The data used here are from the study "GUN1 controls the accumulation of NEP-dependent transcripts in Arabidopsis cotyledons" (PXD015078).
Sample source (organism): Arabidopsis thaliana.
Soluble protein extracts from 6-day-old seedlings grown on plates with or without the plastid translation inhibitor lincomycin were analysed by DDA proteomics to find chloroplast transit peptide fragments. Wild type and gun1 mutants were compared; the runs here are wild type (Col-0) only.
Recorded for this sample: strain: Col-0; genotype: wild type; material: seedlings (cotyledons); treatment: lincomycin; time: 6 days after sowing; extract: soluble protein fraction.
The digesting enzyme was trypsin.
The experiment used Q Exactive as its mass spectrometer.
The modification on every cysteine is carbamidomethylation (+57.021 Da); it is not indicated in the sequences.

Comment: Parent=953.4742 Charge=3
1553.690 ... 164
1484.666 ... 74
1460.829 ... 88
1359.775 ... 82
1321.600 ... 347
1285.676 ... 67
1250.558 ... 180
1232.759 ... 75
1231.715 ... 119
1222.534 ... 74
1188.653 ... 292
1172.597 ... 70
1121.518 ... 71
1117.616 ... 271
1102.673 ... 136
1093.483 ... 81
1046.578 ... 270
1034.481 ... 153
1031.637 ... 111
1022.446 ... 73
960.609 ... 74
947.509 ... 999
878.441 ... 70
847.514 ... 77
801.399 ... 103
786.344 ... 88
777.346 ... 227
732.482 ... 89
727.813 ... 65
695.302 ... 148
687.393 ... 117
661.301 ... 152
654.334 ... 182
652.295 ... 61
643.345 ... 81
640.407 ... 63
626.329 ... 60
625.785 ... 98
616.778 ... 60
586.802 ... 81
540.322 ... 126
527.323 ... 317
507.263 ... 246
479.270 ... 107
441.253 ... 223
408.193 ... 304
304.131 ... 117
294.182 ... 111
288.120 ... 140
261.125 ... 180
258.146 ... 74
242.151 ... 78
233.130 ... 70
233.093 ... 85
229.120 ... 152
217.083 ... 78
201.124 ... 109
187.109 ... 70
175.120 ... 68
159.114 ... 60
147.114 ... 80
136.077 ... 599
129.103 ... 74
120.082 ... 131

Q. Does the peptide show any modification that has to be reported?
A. No.

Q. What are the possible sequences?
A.
#1 VEAEEHPEISEAYSVAAVPYFVFFK, 0.99

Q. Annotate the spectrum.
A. 147.114 y1, 294.182 y2, 441.253 y3, 540.322 y4, 687.393 y5, 947.509 y7, 1046.578 y8, 1117.616 y9, 1188.653 y10, 229.120 b2, 695.302 b6, 1034.481 b9, 1121.518 b10, 1250.558 b11, 625.785 b11++, 1321.600 b12, 661.301 b12++, 1484.666 b13, 129.103 y1-H2O, 616.778 b11-H2O++, 652.295 b12-H2O++, 1553.690 b14-H2O, 777.346 b14-H2O++, 201.124 a2, 159.114 SV-CO internal, 187.109 SV internal, 217.083 SE internal, 233.130 PY-CO internal, 242.151 VAA internal, 258.146 SVA internal, 261.125 PY internal, 288.120 SEA internal, 408.193 PYF internal, 507.263 VPYF internal, 654.334 PYFVF internal, 801.399 PYFVFF internal, 120.082 immonium F, 136.077 immonium Y

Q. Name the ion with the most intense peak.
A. The ion y7 gives the peak at m/z 947.509; it corresponds to the last 7 residues (PYFVFFK), charge 1+.

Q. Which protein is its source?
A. Monothiol glutaredoxin-S17 (GRXS17, Q9ZPH2), residues 58 to 82 (other genes whose proteins hold it: 3).